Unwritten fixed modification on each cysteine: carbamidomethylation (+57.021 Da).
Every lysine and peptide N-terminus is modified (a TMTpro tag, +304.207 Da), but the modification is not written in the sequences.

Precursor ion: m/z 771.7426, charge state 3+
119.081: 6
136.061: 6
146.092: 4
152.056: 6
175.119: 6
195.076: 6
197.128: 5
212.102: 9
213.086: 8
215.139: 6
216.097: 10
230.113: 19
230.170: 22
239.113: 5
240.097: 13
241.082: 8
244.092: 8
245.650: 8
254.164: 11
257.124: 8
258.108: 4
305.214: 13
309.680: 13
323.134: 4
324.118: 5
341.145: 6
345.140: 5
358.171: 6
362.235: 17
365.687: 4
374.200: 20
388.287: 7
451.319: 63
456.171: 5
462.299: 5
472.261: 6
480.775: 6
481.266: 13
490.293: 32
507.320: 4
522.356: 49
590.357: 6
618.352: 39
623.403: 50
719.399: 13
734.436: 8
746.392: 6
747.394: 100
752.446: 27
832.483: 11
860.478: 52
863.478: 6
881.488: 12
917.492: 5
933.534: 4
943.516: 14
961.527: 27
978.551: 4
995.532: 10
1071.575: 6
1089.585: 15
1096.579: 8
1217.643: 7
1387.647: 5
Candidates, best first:
  GQQELTQQTNEETAK [almost certain, 99%]
Mods: only the fixed ones | Molecular formula: C84[13C]14H163N23[15N]4O36 | Intensity explained: 77% | Bonds covered: 14 of 14 | Source protein: Cingulin-like protein 1 (CGNL1, Q0VF96) | Location: 542-556 | Organism: Homo sapiens | Order taken from the database: none
Peak annotations: 747.394: b4; 451.319: y1; 860.478: b5; 623.403: y3; 522.356: y2; 618.352: b3; 490.293: b2; 961.527: b6; 752.446: y4; 230.113: TQ internal; 362.235: b1; 1089.585: b7; 943.516: b6-H2O; 719.399: a4; 305.214: tag ion; 240.097: QE-H2O internal; 881.488: y5; 832.483: a5; 995.532: y6; 216.097: TN internal; 212.102: TQ-H2O internal; 734.436: y4-H2O; 1096.579: y7; 257.124: QQ internal; 244.092: NE internal; 1217.643: b8; 590.357: a3; 215.139: LT internal; 863.478: y5-H2O; 358.171: TQQ internal; 1071.575: b7-H2O; 345.140: TNE internal; 197.128: LT-H2O internal; 462.299: a2; 933.534: a6; 258.108: QE internal

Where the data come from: The sample under study is from Homo sapiens. Enzyme used for proteolysis: trypsin. The mass spectrometer used was Orbitrap Exploris 480, with HCD as the fragmentation method.